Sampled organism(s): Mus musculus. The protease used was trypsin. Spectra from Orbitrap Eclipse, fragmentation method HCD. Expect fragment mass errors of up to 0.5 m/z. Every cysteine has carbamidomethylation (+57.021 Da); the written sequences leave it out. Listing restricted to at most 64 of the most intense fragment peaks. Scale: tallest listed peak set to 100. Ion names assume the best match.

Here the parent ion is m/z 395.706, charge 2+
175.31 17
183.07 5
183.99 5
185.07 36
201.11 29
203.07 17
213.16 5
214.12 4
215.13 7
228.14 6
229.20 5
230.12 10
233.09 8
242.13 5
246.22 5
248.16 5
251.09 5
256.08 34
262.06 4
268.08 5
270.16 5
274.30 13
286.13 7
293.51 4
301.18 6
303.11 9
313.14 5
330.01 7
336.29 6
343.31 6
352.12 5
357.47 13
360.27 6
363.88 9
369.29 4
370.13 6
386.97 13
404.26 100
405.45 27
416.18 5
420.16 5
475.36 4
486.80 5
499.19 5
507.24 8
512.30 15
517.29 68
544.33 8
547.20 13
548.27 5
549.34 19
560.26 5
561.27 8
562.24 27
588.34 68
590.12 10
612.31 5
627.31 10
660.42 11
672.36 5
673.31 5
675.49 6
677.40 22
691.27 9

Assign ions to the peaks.
303.11: y2, 404.26: y3, 517.29: y4, 588.34: y5, 203.07: b2, 185.07: b2-H2O, 256.08: b3-H2O, 386.97: precursor-H2O++, 405.45: y3 M+1

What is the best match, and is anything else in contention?
DSAITQR, probability 99%